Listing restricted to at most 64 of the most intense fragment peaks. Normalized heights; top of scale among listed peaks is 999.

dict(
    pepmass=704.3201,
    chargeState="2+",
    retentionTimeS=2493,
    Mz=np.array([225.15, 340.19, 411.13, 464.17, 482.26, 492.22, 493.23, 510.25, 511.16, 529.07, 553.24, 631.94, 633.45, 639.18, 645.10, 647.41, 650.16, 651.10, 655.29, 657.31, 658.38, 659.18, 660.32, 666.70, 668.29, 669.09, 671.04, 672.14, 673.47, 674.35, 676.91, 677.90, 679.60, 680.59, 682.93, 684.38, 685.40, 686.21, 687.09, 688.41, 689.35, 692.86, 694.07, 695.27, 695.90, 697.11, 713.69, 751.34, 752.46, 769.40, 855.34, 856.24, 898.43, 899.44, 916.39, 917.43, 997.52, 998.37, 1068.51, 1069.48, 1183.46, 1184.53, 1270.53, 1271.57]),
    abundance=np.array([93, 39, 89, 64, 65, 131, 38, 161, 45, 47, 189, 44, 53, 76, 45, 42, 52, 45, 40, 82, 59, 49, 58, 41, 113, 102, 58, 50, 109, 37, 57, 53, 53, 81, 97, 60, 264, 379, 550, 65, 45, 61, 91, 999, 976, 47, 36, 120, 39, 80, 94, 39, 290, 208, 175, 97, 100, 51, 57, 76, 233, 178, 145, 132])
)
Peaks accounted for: 225.15 b(2); 340.19 b(3); 411.13 b(4); 482.26 a(5); 492.22 b(5)-H2O; 510.25 b(5); 511.16 b(5) 13C; 553.24 y(4); 657.31 b(6); 668.29 y(5); 695.27 precursor-H2O(2+); 751.34 y(6); 752.46 y(6) 13C; 855.34 b(8); 856.24 b(8) 13C; 898.43 y(7); 899.44 y(7) 13C; 997.52 y(8); 998.37 y(8) 13C; 1068.51 y(9); 1183.46 y(10); 1184.53 y(10) 13C; 1270.53 y(11); 1271.57 y(11) 13C
Potential peptides:
#1 HSDAVFT(-h2o)DNYTR - likely, 70%
#2 HSDAVFTD(-h2o)NYTR - long shot, 15%
Same sequence; the site is what is uncertain.
Protein match: VIP peptides (VIP, P01282)

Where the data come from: Sample species: Homo sapiens. W6/32 pan-class I immunoprecipitation, acetic acid elution, C18 STAGE-tip or PHEA HILIC cleanup, Fischer esterification, Fe-NTA IMAC phosphopeptide enrichment with ascorbic acid elution; nanoLC on Orbitrap Fusion with CAD/HCD/ETD data-dependent fragmentation. Sample details: strain: K-562; health: chronic myeloid leukemia; extract: MHC class I peptides, Fe-NTA IMAC phosphopeptide enrichment. The enzyme used for digestion was trypsin. Run on Orbitrap Fusion. Fragment masses are of low resolution, good to about 0.5 m/z.